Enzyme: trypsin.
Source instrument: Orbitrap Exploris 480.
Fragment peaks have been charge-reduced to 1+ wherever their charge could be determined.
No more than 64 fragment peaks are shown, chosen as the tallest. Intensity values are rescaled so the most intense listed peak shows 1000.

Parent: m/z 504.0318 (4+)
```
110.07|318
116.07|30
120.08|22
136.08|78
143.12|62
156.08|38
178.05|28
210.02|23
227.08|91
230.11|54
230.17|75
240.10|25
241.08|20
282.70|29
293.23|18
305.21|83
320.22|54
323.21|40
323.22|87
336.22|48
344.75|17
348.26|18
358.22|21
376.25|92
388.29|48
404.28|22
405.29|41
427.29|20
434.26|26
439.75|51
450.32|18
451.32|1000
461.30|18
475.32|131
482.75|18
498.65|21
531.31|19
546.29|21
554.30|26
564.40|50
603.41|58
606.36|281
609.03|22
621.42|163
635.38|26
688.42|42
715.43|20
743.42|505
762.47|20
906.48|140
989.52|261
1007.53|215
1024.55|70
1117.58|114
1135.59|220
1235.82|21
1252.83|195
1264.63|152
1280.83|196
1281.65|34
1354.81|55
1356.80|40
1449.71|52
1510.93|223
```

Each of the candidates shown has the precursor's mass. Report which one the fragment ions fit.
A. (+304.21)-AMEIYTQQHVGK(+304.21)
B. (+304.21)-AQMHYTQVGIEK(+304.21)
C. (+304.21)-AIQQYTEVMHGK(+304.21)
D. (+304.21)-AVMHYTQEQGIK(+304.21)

D, that is, (+304.21)-AVMHYTQEQGIK(+304.21). Match counts for b and y ions: 2 for A, 2 for B, 3 for C and 13 for D.

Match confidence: 0.99
Ions assigned: 110.07 H immonium, 136.08 Y immonium, 230.11 internal-TQ, 282.70 y2(2+), 305.21 intact tag, 348.26 a1, 376.25 b1, 451.32 y1, 475.32 b2, 564.40 y2, 603.41 y3-18, 606.36 b3, 621.42 y3, 715.43 a4, 743.42 b4, 906.48 b5, 989.52 b6-18, 1007.53 b6, 1117.58 b7-18, 1135.59 b7, 1264.63 b8, 1449.71 b10